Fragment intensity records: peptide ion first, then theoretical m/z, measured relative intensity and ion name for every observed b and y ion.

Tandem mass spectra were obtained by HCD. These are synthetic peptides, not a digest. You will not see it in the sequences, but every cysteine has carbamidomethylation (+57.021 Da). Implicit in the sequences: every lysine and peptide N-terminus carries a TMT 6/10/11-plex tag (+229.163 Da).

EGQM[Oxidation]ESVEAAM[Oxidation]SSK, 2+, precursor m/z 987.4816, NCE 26
    [359.213, 1.00] b1
    [376.276, 0.58] y1
    [416.234, 0.13] b2
    [463.308, 0.51] y2
    [544.293, 0.53] b3
    [550.340, 0.75] y3
    [691.328, 0.31] b4
    [697.375, 0.49] y4
    [768.412, 0.61] y5
    [808.379, 0.12] y13++
    [820.371, 0.64] b5
    [839.449, 0.93] y6
    [968.492, 0.78] y7
    [1006.471, 0.64] b7
    [1067.560, 0.24] y8
    [1135.514, 0.84] b8
    [1154.592, 0.63] y9
    [1206.551, 0.48] b9
    [1277.588, 0.40] b10
    [1283.635, 0.26] y10
    [1424.624, 0.30] b11
    [1511.656, 0.13] b12
    [1615.750, 0.32] y13

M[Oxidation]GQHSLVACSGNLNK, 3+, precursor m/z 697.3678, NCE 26
    [350.176, 0.12] b4++
    [376.276, 0.25] y1
    [393.692, 0.63] b5++
    [450.234, 0.73] b6++
    [490.319, 0.61] y2
    [499.768, 1.00] b7++
    [511.269, 0.09] y7++
    [535.287, 0.70] b8++
    [546.787, 0.03] y8++
    [562.286, 0.05] b3
    [603.403, 0.27] y3
    [615.302, 0.27] b9++
    [658.818, 0.15] b10++
    [687.329, 0.10] b11++
    [696.379, 0.04] y11++
    [699.345, 0.09] b4
    [717.446, 0.19] y4
    [744.350, 0.48] b12++
    [764.909, 0.04] y12++
    [774.467, 0.38] y5
    [786.377, 0.07] b5
    [800.892, 0.31] b13++
    [857.914, 0.09] b14++
    [861.499, 0.43] y6
    [899.461, 0.07] b6
    [998.529, 0.09] b7
    [1021.530, 0.42] y7
    [1069.566, 0.07] b8
    [1092.567, 0.54] y8
    [1191.635, 0.17] y9

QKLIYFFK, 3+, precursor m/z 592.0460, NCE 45
    [120.081, 0.30] Imm-F
    [358.247, 0.93] b2++
    [376.276, 0.65] y1
    [414.789, 1.00] b3++
    [471.331, 0.63] b4++
    [523.344, 0.64] y2
    [552.863, 0.29] b5++
    [626.397, 0.06] b6++
    [670.413, 0.53] y3
    [708.955, 0.04] y7++
    [715.487, 0.27] b2
    [828.571, 0.28] b3
    [833.476, 0.49] y4
    [941.655, 0.15] b4
    [946.560, 0.19] y5
    [1059.644, 0.07] y6
    [1104.718, 0.08] b5

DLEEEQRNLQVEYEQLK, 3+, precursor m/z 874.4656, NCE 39
    [345.197, 1.00] b1
    [376.276, 0.79] y1
    [455.266, 0.01] y5++
    [458.281, 0.25] b2
    [489.360, 0.28] y2
    [565.288, 0.09] b7++
    [587.324, 0.42] b3
    [617.418, 0.17] y3
    [622.309, 0.05] b8++
    [678.852, 0.04] b9++
    [716.366, 0.33] b4
    [742.881, 0.16] b10++
    [746.461, 0.10] y4
    [792.415, 0.07] b11++
    [845.409, 0.26] b5
    [856.936, 0.14] b12++
    [888.994, 0.05] y12++
    [909.524, 0.11] y5
    [938.468, 0.04] b13++
    [953.515, 0.01] y13++
    [973.468, 0.11] b6
    [1002.989, 0.06] b14++
    [1018.036, 0.02] y14++
    [1038.567, 0.07] y6
    [1067.019, 0.03] b15++
    [1129.569, 0.01] b7
    [1137.635, 0.04] y7
    [1139.100, 0.03] y16++
    [1243.612, 0.01] b8
    [1265.694, 0.02] y8
    [1356.696, 0.02] b9
    [1712.865, 0.02] b12

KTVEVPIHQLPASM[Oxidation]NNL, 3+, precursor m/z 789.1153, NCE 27
    [132.102, 0.02] y1
    [246.145, 0.07] y2
    [294.218, 0.02] b1++
    [344.742, 0.03] b2++
    [360.188, 0.07] y3
    [394.276, 0.06] b3++
    [458.797, 0.16] b4++
    [507.223, 0.03] y4
    [508.331, 0.26] b5++
    [556.858, 0.09] b6++
    [587.428, 0.02] b1
    [594.255, 0.05] y5
    [613.400, 0.30] b7++
    [681.929, 0.48] b8++
    [745.958, 0.84] b9++
    [762.345, 0.25] y7
    [787.544, 0.01] b3
    [802.500, 1.00] b10++
    [851.027, 0.03] b11++
    [875.429, 0.04] y8
    [886.545, 0.13] b12++
    [916.587, 0.05] b4
    [930.061, 0.04] b13++
    [1003.579, 0.04] b14++
    [1015.655, 0.09] b5
    [1060.601, 0.04] b15++
    [1117.622, 0.02] b16++
    [1140.547, 0.01] y10
    [1225.792, 0.06] b7
    [1362.851, 0.01] b8

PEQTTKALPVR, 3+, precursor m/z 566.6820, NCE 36
    [175.119, 1.00] y1
    [274.187, 0.04] y2
    [371.240, 0.19] y3
    [456.266, 0.18] b2
    [484.324, 0.04] y4
    [555.361, 0.06] y5
    [557.861, 0.06] y8++
    [572.342, 0.45] b6++
    [584.324, 0.05] b3
    [607.861, 0.57] b7++
    [621.890, 0.23] y9++
    [664.403, 0.89] b8++
    [685.372, 0.07] b4
    [686.411, 0.06] y10++
    [712.929, 0.10] b9++
    [762.464, 0.58] b10++
    [1114.715, 0.04] y8

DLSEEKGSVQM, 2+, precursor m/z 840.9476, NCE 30
    [150.058, 0.02] y1
    [278.117, 0.10] y2
    [345.197, 0.86] b1
    [377.185, 0.01] y3
    [458.281, 0.28] b2
    [545.313, 0.15] b3
    [580.832, 0.30] b6++
    [609.343, 0.22] b7++
    [652.859, 0.76] b8++
    [674.356, 0.22] b4
    [702.393, 0.72] b9++
    [766.422, 1.00] b10++
    [803.398, 0.20] b5
    [878.497, 0.14] y6
    [1007.539, 0.08] y7
    [1136.582, 0.04] y8
    [1160.656, 0.02] b6
    [1217.678, 0.02] b7
    [1223.614, 0.09] y9
    [1304.710, 0.03] b8
    [1336.698, 0.08] y10
    [1403.778, 0.02] b9